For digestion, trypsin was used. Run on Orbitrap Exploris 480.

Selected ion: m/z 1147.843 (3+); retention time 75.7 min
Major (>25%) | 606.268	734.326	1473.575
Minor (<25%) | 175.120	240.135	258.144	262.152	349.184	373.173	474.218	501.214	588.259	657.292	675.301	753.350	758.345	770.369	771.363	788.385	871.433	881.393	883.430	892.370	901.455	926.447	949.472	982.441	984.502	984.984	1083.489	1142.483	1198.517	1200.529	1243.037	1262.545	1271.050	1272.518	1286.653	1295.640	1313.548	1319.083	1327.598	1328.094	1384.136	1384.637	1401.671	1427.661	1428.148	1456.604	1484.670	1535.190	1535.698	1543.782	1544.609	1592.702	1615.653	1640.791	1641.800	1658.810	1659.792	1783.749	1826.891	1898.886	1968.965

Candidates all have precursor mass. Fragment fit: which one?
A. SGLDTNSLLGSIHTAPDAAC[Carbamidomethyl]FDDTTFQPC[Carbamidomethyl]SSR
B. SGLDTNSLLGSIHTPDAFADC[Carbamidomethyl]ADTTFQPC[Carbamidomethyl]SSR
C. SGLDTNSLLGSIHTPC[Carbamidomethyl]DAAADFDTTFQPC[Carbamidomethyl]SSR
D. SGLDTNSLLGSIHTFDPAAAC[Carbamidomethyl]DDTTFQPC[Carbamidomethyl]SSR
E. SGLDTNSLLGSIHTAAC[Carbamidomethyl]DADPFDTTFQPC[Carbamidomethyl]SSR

Answer: D
b and y ions with a match: 26 for A, 29 for B, 25 for C, 37 for D and 25 for E.

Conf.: very strong, 99%
Assigned peaks: 606.268 [y5]; 1473.575 [y12]; 734.326 [y6]; 1783.749 [y16]; 881.393 [y7]; 1544.609 [y13]; 1313.548 [y11]; 1658.810 [b16]; 1083.489 [y9]; 1271.050 [y23(2+)]; 982.441 [y8]; 1328.094 [y24(2+) iso1]; 1198.517 [y10]; 892.370 [y16(2+)]; 1615.653 [y14]; 373.173 [b4]; 1384.637 [y25(2+) iso1]; 1535.698 [y28(2+) iso1]; 1327.598 [y24(2+)]; 675.301 [b7]; 258.144 [b3]; 1484.670 [y27(2+)]; 770.369 [b8-H2O]; 771.363 [b8-NH3]; 1142.483 [y20(2+)]; 240.135 [b3-H2O]; 474.218 [b5]; 1427.661 [y26(2+)]; 588.259 [b6]; 788.385 [b8]; 901.455 [b9]; 1262.545 [y23-NH3(2+)]; 262.152 [y2]; 657.292 [b7-H2O]; 349.184 [y3]; 1968.965 [b20]; 1641.800 [b16-NH3]; 1384.136 [y25(2+)]; 1826.891 [b18]; 984.984 [b20(2+)]; 949.472 [b19(2+)]; 1543.782 [b15]; 1535.190 [y28(2+)]; 175.120 [y1]; 1640.791 [b16-H2O]; 1319.083 [y24-NH3(2+)]; 1592.702 [y29(2+)]; 1295.640 [b13]